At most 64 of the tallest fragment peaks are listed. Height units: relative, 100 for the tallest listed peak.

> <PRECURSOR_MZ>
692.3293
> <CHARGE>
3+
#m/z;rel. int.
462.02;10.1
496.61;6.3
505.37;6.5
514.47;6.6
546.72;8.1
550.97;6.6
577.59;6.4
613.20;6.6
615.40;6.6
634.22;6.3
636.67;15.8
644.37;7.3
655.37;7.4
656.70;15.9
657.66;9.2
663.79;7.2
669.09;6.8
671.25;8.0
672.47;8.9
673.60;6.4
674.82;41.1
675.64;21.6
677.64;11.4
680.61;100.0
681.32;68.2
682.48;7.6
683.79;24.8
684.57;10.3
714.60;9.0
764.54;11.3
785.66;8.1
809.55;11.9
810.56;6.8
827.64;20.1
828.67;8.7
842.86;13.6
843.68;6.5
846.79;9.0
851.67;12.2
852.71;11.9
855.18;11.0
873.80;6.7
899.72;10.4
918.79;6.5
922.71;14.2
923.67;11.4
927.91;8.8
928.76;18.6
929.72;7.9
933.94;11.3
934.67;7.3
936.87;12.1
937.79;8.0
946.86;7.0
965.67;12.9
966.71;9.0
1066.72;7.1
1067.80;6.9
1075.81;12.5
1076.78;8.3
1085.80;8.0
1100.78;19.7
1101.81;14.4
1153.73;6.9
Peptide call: DVHELSQISTNSSYFYGK
Confidence: 99%
Chemical formula: C92H135N23O32
Mass error: +0.8 ppm
Explained intensity: 22%
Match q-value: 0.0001
Protein: glucan endo-1,3-beta-D-glucosidase (SELMODRAFT_122668, D8SQS0)
Location: 330-347
Organism: Selaginella moellendorffii
Neutral mass: 2073.966 Da
Explained peaks:
- y4, 514.47
- y5, 677.64
- y6, 764.54
- y7, 851.67
- y8, 965.67
- y9, 1066.72
- y10, 1153.73
- y10 2+, 577.59
- y11 2+, 634.22
- b7, 809.55
- b8, 922.71
- b8 2+, 462.02
- b9 2+, 505.37
- b11 2+, 613.20
- b12 2+, 656.70
- b15 2+, 855.18
- b16 2+, 936.87
- b7 M+1, 810.56
- y8 M+1, 966.71

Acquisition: Derived from Selaginella moellendorffii. The sample: run type: fraction series; material: green tissue; extract: native protein extract, size exclusion chromatography; fraction: SEC fraction 26. Cleavage enzyme: trypsin. Instrument of acquisition: Orbitrap Fusion Lumos. Fragment masses are of low resolution, good to about 0.5 m/z.